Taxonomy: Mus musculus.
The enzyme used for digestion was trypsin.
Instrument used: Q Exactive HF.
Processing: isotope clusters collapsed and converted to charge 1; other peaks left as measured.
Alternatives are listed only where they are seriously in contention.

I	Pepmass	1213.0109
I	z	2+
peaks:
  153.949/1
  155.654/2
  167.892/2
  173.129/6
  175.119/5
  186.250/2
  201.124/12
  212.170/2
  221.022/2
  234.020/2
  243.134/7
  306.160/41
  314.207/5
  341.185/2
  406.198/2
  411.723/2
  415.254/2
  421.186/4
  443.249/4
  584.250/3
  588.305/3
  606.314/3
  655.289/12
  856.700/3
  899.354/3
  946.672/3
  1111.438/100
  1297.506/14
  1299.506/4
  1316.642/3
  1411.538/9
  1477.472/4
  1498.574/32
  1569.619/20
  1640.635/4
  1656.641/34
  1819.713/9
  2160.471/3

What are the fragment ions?
175.119  y1 +R
306.160  y2 +M
421.186  y3 +D
584.250  y4 +Y
655.289  y5 +A
899.354  y7 +ED
1111.438  y9 +PD
1297.506  y11 +GE
1411.538  y12 +N
1498.574  y13 +S
1569.619  y14 +A
1656.641  y15 +S
1819.713  y16 +Y
201.124  b2 +TV
314.207  b3 +I
443.249  b4 +E
606.314  b5 +Y
588.305  b5-H2O
173.129  a2
415.254  a4
243.134  int. IE
406.198  int. IEY

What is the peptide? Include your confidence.
TVIEYYSASNGEPDEDAYDMR (prob. 99%)

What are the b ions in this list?
b2, b3, b4 and b5.

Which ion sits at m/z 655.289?
The ion y5 accounts for m/z 655.289: the last 5 residues (AYDMR), charge 1+.

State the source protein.
N-alpha-acetyltransferase 20 (Naa20, P61600), residues 133 to 153.

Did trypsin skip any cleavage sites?
Missed sites: 0.